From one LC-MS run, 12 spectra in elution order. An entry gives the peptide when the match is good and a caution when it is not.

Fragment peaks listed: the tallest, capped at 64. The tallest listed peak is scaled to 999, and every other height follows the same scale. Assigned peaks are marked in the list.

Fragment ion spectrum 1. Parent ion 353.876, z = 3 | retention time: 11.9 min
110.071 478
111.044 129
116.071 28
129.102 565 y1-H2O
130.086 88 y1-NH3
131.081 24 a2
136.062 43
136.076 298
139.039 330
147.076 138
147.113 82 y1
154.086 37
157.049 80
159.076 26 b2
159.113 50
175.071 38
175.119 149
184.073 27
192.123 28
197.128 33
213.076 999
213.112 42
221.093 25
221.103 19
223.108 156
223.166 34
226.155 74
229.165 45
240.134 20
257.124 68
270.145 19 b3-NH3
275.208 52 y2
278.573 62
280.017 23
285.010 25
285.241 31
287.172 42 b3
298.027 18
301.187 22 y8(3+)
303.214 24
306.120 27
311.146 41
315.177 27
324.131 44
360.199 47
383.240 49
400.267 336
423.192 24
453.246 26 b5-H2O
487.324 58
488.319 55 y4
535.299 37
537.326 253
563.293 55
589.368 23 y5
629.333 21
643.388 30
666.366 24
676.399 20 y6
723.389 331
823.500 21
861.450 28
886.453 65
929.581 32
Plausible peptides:
- SAKPSTNVKK - more likely than not
- KSAPSTGGVKK - less likely
The fragments do not clearly separate these candidates.

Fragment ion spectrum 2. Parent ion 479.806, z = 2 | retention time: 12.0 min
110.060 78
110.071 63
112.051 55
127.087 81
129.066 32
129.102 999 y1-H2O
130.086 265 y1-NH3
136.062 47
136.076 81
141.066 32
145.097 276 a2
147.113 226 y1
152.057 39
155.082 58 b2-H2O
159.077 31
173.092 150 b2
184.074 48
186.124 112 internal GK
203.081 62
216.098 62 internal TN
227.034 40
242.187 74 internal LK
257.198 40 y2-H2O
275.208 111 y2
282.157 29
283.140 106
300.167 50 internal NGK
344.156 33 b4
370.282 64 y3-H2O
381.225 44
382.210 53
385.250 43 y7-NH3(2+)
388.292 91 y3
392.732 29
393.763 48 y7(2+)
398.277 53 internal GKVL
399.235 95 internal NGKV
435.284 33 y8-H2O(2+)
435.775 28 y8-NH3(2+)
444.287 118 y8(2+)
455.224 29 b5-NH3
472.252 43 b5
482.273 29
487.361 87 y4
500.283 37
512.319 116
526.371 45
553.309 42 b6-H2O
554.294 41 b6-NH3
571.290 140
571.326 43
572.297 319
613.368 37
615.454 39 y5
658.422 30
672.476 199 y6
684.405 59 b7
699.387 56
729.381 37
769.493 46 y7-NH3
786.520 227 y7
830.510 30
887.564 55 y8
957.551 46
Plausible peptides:
- ATNGKVLKK - almost certain
Mods: none; Calculated mass: 957.5971 Da; Backbone bonds with an ion: 8 of 8; Order not fixed by the main ion series: none

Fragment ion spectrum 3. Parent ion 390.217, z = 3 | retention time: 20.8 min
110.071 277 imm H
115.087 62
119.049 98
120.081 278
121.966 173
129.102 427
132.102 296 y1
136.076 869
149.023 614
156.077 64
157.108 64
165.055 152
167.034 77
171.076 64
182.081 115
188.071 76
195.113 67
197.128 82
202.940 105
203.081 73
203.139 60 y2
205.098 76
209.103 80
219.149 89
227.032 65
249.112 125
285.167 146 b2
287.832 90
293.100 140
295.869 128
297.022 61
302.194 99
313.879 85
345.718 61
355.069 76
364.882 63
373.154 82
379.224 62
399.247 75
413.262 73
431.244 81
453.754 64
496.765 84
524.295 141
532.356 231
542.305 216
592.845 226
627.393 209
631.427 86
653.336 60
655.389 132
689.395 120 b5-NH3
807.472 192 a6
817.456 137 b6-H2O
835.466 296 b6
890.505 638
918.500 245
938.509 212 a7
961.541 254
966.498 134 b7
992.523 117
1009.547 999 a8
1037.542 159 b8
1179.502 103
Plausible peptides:
- RQRHKEMAL - highly likely
Mods: none; Calculated mass: 1167.6295 Da; Backbone bonds with an ion: 4 of 8; Order not fixed by the main ion series: R1-Q2, R3-E6

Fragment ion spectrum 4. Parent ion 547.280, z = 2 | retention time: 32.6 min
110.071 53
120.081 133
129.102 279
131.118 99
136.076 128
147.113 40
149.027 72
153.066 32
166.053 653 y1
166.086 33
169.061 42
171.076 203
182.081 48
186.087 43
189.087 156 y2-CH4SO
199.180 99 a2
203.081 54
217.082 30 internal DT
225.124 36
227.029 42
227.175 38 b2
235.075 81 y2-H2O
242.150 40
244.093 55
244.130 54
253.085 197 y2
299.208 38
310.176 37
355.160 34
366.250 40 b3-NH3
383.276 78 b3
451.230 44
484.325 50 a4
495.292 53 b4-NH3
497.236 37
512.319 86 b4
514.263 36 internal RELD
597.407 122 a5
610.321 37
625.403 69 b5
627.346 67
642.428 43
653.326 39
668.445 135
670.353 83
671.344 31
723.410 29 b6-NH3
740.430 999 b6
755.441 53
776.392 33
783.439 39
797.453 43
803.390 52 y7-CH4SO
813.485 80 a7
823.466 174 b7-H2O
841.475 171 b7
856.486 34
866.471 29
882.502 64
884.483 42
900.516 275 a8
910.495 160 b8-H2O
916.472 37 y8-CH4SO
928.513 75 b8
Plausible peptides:
- ILRELDTSM[Oxidation] - almost certain
Mods: oxidation on M9; Calculated mass: 1092.5485 Da; Backbone bonds with an ion: 7 of 8; Order not fixed by the main ion series: none

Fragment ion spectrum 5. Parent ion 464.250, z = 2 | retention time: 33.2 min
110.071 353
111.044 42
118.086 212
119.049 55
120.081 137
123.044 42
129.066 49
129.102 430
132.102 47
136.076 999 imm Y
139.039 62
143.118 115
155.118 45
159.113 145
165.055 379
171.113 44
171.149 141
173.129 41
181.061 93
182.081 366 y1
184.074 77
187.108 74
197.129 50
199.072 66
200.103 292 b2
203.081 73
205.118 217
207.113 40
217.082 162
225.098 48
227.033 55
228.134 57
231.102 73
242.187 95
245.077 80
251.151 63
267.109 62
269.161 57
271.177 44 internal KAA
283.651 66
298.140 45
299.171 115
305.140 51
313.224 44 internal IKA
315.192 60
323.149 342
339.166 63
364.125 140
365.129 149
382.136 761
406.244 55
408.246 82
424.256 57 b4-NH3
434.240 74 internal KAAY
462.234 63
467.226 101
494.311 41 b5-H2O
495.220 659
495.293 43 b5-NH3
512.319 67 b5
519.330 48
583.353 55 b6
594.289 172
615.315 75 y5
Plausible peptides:
- AQIKAAYY - highly likely
Mods: none; Calculated mass: 926.4862 Da; Backbone bonds with an ion: 5 of 7; Order not fixed by the main ion series: A1-Q2, K4-A5

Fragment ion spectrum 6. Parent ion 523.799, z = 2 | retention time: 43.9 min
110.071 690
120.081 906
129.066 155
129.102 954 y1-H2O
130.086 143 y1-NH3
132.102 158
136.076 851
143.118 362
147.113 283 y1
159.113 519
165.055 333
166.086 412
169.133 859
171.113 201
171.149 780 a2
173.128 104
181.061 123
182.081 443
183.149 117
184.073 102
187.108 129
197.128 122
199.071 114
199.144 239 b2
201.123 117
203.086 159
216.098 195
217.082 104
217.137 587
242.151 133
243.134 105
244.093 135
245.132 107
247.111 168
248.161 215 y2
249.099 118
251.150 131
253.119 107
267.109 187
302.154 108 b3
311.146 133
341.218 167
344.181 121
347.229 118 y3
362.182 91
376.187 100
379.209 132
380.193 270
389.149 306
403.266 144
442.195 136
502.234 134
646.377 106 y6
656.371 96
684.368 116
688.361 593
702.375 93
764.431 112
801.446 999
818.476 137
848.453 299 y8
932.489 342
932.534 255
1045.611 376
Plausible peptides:
- VVCVEGIVTK - highly likely
Mods: none; Calculated mass: 1045.5842 Da; Backbone bonds with an ion: 6 of 9; Order not fixed by the main ion series: E5-I7
Probable co-eluting peptide: LMISRTPEV, 2+, precursor 523.29. Ions: b2 = 245.132, y3 = 344.181, y6 = 688.361, y7 = 801.446, y8 = 932.489

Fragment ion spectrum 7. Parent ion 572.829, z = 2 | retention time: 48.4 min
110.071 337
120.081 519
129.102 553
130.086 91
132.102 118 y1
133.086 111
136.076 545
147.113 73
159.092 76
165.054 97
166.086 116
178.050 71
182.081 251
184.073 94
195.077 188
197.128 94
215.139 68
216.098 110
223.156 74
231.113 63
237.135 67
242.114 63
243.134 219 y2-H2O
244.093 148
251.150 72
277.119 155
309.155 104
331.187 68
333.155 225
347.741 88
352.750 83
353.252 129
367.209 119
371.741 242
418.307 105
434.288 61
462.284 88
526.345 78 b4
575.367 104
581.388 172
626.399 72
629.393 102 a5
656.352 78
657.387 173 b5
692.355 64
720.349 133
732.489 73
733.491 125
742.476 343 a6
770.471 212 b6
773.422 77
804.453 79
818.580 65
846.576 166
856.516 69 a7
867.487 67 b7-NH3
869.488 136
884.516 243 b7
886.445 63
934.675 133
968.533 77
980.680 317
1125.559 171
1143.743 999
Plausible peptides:
- RLKQMLNEL - highly likely
Mods: none; Calculated mass: 1143.6434 Da; Backbone bonds with an ion: 5 of 8; Order not fixed by the main ion series: R1-Q4

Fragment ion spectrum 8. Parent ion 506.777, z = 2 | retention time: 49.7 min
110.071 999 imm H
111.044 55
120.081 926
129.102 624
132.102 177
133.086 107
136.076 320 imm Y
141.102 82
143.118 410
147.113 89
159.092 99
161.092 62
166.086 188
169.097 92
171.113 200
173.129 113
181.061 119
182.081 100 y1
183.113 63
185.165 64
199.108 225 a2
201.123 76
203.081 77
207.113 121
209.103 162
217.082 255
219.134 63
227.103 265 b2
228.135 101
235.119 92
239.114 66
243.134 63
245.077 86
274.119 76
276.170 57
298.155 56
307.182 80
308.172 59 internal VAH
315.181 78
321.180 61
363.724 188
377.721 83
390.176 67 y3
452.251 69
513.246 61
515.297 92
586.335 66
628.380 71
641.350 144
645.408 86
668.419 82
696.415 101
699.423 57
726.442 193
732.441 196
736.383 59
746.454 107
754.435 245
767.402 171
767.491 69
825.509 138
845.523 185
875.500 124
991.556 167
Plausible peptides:
- PELLVAHAY - less likely

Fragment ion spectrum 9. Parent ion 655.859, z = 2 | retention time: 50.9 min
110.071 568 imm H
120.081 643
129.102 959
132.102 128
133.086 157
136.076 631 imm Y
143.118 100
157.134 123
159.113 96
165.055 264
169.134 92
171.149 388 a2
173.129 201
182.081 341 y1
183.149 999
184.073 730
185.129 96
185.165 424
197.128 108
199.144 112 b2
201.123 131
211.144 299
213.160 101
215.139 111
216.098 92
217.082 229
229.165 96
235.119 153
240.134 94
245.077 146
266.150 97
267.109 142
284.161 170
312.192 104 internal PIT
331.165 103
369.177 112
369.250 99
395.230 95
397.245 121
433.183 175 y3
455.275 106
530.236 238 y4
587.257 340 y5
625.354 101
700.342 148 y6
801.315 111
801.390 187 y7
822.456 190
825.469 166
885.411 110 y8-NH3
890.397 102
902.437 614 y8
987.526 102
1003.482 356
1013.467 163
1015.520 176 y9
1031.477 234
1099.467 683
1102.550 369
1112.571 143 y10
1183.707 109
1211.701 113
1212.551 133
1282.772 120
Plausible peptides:
- VVPITTLGPHNY - almost certain
Mods: none; Calculated mass: 1309.7030 Da; Backbone bonds with an ion: 9 of 11; Order not fixed by the main ion series: H10-N11

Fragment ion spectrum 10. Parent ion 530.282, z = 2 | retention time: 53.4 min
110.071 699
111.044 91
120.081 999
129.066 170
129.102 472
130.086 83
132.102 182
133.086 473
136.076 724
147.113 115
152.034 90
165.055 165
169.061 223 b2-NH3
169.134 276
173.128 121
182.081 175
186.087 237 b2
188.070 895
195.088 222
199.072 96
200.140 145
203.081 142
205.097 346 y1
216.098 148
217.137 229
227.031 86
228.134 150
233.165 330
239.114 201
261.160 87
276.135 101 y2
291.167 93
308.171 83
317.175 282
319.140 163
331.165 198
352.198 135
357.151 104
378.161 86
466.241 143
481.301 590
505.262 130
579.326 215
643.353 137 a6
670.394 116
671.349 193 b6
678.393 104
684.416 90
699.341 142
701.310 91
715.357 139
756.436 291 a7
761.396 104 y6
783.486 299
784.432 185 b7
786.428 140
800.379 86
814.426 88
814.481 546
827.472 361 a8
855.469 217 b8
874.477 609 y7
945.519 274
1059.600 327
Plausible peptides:
- GQLERSIAW - almost certain
Mods: none; Calculated mass: 1058.5509 Da; Backbone bonds with an ion: 5 of 8; Order not fixed by the main ion series: G1-Q2, E4-S6

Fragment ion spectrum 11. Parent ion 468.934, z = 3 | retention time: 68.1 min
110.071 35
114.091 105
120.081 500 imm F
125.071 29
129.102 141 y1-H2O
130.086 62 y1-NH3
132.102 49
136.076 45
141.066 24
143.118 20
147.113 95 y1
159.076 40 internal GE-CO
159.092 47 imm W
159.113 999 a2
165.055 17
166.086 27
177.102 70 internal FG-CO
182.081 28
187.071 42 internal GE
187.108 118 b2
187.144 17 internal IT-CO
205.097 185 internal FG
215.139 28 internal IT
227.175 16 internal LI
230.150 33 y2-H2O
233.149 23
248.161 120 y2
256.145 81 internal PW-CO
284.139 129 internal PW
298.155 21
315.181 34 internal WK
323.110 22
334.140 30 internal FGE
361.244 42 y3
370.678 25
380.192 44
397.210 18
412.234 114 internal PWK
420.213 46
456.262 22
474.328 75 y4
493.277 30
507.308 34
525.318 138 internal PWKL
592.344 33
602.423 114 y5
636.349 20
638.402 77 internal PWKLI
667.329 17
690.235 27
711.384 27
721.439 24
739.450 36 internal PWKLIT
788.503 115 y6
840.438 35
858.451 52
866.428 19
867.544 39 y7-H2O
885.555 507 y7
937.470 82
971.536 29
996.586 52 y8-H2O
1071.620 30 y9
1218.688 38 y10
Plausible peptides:
- SVFGEPWKLITK - almost certain
Mods: none; Calculated mass: 1403.7813 Da; Backbone bonds with an ion: 9 of 11; Order not fixed by the main ion series: S1-V2, G4-E5

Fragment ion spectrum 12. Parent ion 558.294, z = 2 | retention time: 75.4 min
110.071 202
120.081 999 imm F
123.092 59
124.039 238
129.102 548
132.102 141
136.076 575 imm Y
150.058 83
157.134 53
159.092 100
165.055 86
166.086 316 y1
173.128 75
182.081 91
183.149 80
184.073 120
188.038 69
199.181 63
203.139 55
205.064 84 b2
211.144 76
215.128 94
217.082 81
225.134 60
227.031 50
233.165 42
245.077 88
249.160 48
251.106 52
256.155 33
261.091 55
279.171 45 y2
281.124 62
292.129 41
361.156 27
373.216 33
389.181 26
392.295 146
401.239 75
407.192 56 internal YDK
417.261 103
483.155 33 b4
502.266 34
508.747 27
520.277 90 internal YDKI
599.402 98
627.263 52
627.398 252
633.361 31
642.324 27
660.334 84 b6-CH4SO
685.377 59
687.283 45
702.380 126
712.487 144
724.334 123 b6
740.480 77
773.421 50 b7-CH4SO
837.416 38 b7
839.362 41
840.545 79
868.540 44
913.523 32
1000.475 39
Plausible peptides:
- GM[Oxidation]YDKILLF - almost certain
Mods: oxidation on M2; Calculated mass: 1114.5733 Da; Backbone bonds with an ion: 5 of 8; Order not fixed by the main ion series: G1-M2, Y3-D4, K5-I6

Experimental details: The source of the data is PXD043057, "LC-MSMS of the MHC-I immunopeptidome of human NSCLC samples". Sample source (organism): Homo sapiens. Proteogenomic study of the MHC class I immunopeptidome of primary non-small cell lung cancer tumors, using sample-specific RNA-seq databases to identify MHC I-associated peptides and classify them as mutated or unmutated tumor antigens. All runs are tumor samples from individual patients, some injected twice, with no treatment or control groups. Conditions of this sample: material: lung tumor tissue; clinical group: non-small cell lung carcinoma; extract: MHC class I immunoprecipitation (W6/32), eluted peptides. Digestion: none; peptides measured without protease treatment. Instrument used: orbitrap.